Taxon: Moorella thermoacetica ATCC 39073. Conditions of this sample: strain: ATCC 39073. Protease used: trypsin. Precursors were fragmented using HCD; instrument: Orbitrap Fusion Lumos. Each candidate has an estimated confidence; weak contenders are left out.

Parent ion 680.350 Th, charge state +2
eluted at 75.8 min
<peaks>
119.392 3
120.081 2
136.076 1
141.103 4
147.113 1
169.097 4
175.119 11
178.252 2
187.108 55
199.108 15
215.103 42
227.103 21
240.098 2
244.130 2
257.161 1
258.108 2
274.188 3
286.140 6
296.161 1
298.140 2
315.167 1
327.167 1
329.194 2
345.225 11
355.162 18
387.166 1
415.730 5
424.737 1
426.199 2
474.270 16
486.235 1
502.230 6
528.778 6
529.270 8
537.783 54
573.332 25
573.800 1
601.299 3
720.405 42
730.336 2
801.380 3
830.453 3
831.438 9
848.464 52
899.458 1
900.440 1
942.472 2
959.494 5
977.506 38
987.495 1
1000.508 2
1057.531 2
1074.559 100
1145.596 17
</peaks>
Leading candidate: DVAPEQFVEAVR 99%
Modifications: none; Elemental formula: C60H94N16O20; Theoretical neutral mass: 1358.6830 Da; Share of listed intensity explained: 95%; Cleavages seen: 10 of 11; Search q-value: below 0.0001; Source protein: Cobalamin B12-binding protein (Moth_1447, Q2RII2); Location: 456-467; Taxon: Moorella thermoacetica; Neutral mass: 1358.685 Da
Peaks accounted for:
120.081  F immonium
141.103  int AP-CO
169.097  int AP
175.119  y1
187.108  a2
199.108  int PE-CO
215.103  b2
227.103  int PE
240.098  int EQ-H2O
257.161  y2-NH3
258.108  int EQ
274.188  y2
286.140  b3
298.140  int APE
345.225  y3
355.162  int PEQ
415.730  y7-H2O^2
424.737  y7^2
426.199  int APEQ
474.270  y4
502.230  int PEQF
528.778  y9-H2O^2
529.270  y9-NH3^2
537.783  y9^2
573.332  y5
601.299  int PEQFV
720.405  y6
830.453  y7-H2O
831.438  y7-NH3
848.464  y7
959.494  y8-H2O
977.506  y8
1057.531  y9-NH3
1074.559  y9
1145.596  y10